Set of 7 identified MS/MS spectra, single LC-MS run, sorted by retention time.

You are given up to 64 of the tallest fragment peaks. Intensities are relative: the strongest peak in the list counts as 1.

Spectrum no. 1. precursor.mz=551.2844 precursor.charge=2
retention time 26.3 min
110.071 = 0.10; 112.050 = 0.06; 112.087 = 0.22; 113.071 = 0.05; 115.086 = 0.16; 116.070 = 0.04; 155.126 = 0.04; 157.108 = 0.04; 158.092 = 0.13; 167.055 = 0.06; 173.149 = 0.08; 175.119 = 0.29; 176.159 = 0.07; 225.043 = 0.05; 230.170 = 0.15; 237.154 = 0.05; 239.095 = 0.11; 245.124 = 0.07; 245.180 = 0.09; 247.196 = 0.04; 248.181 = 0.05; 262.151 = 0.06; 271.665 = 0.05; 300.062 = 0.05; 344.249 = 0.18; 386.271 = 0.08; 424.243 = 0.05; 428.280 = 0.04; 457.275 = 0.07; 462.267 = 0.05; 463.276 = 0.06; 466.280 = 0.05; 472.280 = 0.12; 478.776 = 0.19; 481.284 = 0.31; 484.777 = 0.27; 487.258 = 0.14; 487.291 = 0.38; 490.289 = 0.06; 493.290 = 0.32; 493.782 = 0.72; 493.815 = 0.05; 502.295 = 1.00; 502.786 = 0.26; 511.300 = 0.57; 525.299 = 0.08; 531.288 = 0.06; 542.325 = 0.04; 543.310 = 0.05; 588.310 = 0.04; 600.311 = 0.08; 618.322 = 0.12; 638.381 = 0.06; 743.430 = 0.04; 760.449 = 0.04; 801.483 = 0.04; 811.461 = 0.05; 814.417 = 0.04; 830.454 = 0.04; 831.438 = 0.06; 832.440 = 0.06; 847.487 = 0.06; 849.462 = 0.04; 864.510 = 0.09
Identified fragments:
mz,ion
175.119,y1 +R
262.151,y2 +S
462.267,y4 +LS
386.271,b1 +[TMT6plex]-R
157.108,y1-H2O
158.092,y1-NH3
245.124,y2-NH3
531.288,y5-H3PO4
618.322,y6-H3PO4
542.325,b3-H3PO4
502.295,p-H3PO4 2+
112.087,immonium R-NH3
230.170,cleaved tag
ID: [TMT6plex]-RSS[Phospho]LSSR (85%); else [TMT6plex]-RS[Phospho]SLSSR (5%)
The peaks do not settle the modification site.
Residues the ladder does not order: S2-S3, L4-S5

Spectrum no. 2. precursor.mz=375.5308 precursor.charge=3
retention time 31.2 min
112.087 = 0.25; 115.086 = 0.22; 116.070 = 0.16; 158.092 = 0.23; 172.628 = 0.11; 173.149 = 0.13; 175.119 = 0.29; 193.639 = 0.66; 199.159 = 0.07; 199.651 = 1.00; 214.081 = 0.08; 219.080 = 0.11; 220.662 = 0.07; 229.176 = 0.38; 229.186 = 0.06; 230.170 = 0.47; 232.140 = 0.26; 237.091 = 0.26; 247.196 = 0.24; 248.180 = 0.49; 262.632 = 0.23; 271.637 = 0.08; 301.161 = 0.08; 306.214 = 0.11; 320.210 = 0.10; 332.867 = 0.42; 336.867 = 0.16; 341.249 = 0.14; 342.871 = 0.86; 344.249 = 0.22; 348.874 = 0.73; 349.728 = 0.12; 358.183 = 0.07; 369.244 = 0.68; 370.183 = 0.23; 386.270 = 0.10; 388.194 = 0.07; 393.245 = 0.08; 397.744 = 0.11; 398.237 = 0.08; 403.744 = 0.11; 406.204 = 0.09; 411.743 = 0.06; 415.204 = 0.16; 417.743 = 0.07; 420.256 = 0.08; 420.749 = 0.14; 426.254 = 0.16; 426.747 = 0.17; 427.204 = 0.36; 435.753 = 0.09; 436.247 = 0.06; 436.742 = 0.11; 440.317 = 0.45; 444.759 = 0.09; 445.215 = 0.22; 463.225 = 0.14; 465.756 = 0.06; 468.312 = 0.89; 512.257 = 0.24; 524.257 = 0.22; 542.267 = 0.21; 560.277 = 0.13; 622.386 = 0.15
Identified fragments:
mz,ion
175.119,y1 +R
232.140,y2 +G
386.270,b1 +[TMT6plex]-R
193.639,b1 2+
320.210,b4 2+ +VPG
158.092,y1-NH3
301.161,y3-H3PO4
388.194,y4-H3PO4
445.215,y5-H3PO4
542.267,y6-H3PO4
271.637,y6-H3PO4 2+
468.312,b2-NH3
622.386,b4-NH3
398.237,b6-H3PO4 2+
426.747,b7-H3PO4 2+
342.871,p-H3PO4 3+
112.087,immonium R-NH3
230.170,cleaved tag
ID: [TMT6plex]-RVPGSS[Phospho]GR (90%); else [TMT6plex]-RVPGS[Phospho]SGR (10%)
The peaks do not settle the modification site.
Protein: Serine/threonine-protein kinase OSR1 (OXSR1, O95747)
Residues: 320-327
Protein's organism: Homo sapiens
Residues the ladder does not order: V2-G4, S5-S6

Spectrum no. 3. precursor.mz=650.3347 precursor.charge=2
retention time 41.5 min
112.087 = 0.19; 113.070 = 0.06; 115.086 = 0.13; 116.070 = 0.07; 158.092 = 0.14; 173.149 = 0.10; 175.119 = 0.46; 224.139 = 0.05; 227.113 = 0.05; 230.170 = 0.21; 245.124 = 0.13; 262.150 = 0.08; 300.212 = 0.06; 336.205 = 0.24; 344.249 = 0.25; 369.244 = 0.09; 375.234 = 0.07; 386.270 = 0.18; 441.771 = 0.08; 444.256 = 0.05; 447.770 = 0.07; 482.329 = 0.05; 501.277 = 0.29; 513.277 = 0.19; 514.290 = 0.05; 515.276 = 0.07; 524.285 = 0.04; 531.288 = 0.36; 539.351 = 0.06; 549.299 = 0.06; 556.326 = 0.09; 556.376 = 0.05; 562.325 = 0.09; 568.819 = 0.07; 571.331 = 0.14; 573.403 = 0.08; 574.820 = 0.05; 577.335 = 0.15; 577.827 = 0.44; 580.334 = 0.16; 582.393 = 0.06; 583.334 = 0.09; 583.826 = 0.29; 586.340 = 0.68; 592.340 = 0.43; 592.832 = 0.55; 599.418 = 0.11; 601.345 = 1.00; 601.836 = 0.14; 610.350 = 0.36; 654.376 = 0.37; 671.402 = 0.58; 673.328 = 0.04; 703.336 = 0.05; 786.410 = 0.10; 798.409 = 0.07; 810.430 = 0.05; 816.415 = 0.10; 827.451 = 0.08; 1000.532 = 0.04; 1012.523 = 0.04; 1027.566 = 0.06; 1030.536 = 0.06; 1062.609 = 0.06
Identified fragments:
mz,ion
175.119,y1 +R
262.150,y2 +S
375.234,y3 +L
386.270,b1 +[TMT6plex]-R
556.376,b3 +LG
671.402,b4 +D
336.205,b4 2+
158.092,y1-NH3
245.124,y2-NH3
444.256,y4-H3PO4
531.288,y5-H3PO4
703.336,y7-H3PO4
816.415,y8-H3PO4
482.329,b2-NH3
539.351,b3-NH3
654.376,b4-NH3
827.451,b6-H3PO4
1027.566,b8-H3PO4
514.290,b8-H3PO4 2+
601.345,p-H3PO4 2+
112.087,immonium R-NH3
230.170,cleaved tag
ID: [TMT6plex]-RLGDSS[Phospho]LSR (90%); else [TMT6plex]-RLGDS[Phospho]SLSR (5%)
The peaks do not settle the modification site.
Protein: Eukaryotic translation initiation factor 3 subunit A (EIF3A, Q14152)
Residues: 877-885
Protein's organism: Homo sapiens
Residues the ladder does not order: L2-G3, S5-S6

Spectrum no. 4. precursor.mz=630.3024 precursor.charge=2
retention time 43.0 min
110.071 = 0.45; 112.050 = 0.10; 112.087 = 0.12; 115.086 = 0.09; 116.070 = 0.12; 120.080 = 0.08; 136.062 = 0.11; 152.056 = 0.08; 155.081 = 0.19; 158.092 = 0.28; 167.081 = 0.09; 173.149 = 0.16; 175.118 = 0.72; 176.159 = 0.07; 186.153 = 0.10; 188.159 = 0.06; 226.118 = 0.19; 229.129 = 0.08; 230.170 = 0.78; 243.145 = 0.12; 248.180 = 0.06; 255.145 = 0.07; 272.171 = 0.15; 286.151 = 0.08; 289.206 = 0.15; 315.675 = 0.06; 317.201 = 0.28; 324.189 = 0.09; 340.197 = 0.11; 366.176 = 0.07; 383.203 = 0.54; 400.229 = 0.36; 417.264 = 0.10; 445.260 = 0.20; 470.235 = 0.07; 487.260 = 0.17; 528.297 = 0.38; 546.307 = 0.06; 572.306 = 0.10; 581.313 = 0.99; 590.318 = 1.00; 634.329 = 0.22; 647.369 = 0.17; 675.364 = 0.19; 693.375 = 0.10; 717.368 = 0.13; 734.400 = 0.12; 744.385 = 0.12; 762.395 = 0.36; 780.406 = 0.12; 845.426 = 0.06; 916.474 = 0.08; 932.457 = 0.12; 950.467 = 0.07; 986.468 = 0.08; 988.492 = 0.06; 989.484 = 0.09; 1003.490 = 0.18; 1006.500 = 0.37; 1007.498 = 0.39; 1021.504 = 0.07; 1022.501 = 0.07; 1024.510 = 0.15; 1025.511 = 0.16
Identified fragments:
mz,ion
175.118,y1 +R
400.229,y4 +PGA
487.260,y5 +S
634.329,y6 +F
317.201,b1 +[TMT6plex]-S
445.260,b2 +Q
158.092,y1-NH3
229.129,y2-NH3
286.151,y3-NH3
383.203,y4-NH3
470.235,y5-NH3
717.368,y7-H3PO4
845.426,y8-H3PO4
528.297,b3-H3PO4
675.364,b4-H3PO4
762.395,b5-H3PO4
916.474,b7-H3PO4
289.206,a1
417.264,a2
581.313,p-H3PO4 2+
155.081,internal PG
226.118,internal PGA
112.087,immonium R-NH3
120.080,immonium F
230.170,cleaved tag
ID: [TMT6plex]-SQT[Phospho]FSPGAR (85%); else [TMT6plex]-SQTFS[Phospho]PGAR (10%)
The peaks do not settle the modification site.
Protein: Protein WWC3 (WWC3, Q9ULE0)
Residues: 1031-1039
Protein's organism: Homo sapiens
Residues the ladder does not order: P6-A8

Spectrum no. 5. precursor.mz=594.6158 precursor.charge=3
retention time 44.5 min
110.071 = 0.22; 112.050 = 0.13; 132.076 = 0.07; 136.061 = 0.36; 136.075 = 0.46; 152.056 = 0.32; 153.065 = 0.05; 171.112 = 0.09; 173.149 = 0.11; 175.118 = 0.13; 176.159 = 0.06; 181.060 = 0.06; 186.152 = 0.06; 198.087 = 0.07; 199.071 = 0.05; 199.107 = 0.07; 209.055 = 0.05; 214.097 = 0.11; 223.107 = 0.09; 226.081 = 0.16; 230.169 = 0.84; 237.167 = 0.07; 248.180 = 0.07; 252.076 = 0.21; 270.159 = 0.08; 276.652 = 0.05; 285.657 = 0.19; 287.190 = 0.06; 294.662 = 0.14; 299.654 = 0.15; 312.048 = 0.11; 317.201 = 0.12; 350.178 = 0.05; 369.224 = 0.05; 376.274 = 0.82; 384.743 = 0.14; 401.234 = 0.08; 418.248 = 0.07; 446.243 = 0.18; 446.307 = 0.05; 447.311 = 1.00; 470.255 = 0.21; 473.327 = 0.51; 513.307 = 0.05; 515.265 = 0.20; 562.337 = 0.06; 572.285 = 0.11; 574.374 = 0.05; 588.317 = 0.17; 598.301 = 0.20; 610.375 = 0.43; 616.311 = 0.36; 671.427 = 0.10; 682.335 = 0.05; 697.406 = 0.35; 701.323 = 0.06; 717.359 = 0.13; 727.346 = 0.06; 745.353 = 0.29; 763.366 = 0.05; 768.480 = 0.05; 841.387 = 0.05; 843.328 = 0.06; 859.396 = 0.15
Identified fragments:
mz,ion
376.274,y1 +K[TMT6plex]
447.311,y2 +A
610.375,y3 +Y
697.406,y4 +S
470.255,y6 2+ +NQ
317.201,b1 +[TMT6plex]-S
446.243,b2 +E
843.328,b5 +S[Phospho]TE
515.265,b3-H3PO4
616.311,b4-H3PO4
745.353,b5-H3PO4
859.396,b6-H3PO4
418.248,a2
136.075,immonium Y
230.169,cleaved tag
ID: [TMT6plex]-SES[Phospho]TENQSYAK[TMT6plex] (85%); else [TMT6plex]-SEST[Phospho]ENQSYAK[TMT6plex] (15%)
The peaks do not settle the modification site.
Protein: Erbin (ERBIN, Q96RT1)
Residues: 1013-1023
Protein's organism: Homo sapiens
Residues the ladder does not order: S3-E5, N6-Q7

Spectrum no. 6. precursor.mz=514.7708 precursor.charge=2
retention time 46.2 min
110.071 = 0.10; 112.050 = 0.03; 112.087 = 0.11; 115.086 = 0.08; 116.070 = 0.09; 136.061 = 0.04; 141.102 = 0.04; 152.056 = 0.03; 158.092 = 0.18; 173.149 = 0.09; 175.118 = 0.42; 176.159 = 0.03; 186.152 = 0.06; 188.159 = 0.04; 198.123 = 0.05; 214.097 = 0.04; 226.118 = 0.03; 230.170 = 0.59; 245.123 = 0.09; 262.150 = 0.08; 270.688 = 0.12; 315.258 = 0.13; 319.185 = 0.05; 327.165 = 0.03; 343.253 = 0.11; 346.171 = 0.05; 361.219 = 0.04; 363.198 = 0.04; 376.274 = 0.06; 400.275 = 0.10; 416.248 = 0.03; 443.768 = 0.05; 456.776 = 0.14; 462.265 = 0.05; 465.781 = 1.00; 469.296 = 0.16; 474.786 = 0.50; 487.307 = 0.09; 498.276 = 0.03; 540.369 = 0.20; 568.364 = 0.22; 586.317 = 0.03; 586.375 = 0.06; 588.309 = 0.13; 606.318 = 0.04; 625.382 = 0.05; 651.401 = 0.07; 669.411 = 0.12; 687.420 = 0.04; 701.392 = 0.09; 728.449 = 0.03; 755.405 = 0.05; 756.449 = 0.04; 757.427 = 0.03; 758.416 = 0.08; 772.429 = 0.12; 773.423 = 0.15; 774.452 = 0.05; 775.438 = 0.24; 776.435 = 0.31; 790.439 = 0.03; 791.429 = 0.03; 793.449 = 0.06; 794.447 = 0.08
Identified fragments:
mz,ion
175.118,y1 +R
262.150,y2 +S
363.198,y3 +T
462.265,y4 +V
343.253,b1 +[TMT6plex]-I
400.275,b2 +G
158.092,y1-NH3
245.123,y2-NH3
346.171,y3-NH3
588.309,y6-H3PO4
469.296,b3-H3PO4
568.364,b4-H3PO4
669.411,b5-H3PO4
756.449,b6-H3PO4
315.258,a1
465.781,p-H3PO4 2+
112.087,immonium R-NH3
230.170,cleaved tag
ID: [TMT6plex]-IGS[Phospho]VTSR (99%)
Protein: Plakophilin-4 (PKP4, Q99569)
Residues: 288-294
Protein's organism: Homo sapiens
Residues the ladder does not order: none

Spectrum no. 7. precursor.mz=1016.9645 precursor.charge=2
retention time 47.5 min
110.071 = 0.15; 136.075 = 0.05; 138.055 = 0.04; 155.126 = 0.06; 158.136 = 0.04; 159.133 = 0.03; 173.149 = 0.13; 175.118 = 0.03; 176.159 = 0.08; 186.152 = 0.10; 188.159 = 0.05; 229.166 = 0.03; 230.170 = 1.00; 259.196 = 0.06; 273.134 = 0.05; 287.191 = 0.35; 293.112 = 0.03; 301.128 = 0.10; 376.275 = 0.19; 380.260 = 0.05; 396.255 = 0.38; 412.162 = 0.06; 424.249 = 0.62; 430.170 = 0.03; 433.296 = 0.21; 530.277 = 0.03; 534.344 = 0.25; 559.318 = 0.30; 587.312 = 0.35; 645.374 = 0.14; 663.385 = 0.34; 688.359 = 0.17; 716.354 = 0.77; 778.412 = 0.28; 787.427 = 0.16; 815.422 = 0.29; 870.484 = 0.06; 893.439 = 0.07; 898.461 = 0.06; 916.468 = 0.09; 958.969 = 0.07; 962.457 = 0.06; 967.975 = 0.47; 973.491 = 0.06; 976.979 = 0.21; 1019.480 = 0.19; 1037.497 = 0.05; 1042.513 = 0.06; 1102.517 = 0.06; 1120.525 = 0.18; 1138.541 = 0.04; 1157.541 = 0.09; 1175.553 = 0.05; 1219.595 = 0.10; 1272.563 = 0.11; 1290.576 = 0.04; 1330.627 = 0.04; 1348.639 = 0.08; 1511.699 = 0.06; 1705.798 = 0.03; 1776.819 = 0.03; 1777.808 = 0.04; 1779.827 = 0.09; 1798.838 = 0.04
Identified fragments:
mz,ion
376.275,y1 +K[TMT6plex]
433.296,y2 +G
534.344,y3 +T
663.385,y4 +E
778.412,y5 +D
893.439,y6 +D
287.191,b1 +[TMT6plex]-G
424.249,b2 +H
587.312,b3 +Y
716.354,b4 +E
815.422,b5 +V
916.468,b6 +T
973.491,b7 +G
645.374,y4-H2O
962.457,y7-H3PO4
1019.480,y8-H3PO4
1120.525,y9-H3PO4
1219.595,y10-H3PO4
1348.639,y11-H3PO4
1511.699,y12-H3PO4
898.461,b6-H2O
1042.513,b8-H3PO4
1157.541,b9-H3PO4
1272.563,b10-H3PO4
259.196,a1
396.255,a2
559.318,a3
688.359,a4
787.427,a5
967.975,p-H3PO4 2+
273.134,internal HY-CO
293.112,internal YE
301.128,internal HY
412.162,internal HYE-H2O
430.170,internal HYE
110.071,immonium H
136.075,immonium Y
230.170,cleaved tag
ID: [TMT6plex]-GHYEVTGS[Phospho]DDETGK[TMT6plex] (99%)
Protein: Neuroblast differentiation-associated protein AHNAK (AHNAK, Q09666)
Residues: 5834-5847
Protein's organism: Homo sapiens
Residues the ladder does not order: none

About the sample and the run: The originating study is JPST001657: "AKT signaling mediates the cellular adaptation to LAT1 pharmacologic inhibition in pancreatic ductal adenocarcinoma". Derived from Homo sapiens. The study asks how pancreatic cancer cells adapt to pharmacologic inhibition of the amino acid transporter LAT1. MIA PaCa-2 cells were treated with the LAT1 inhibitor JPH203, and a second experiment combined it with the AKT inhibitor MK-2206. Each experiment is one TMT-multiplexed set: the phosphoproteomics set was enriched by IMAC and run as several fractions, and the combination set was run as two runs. Peptides were generated by digestion with trypsin. Run on Q Exactive.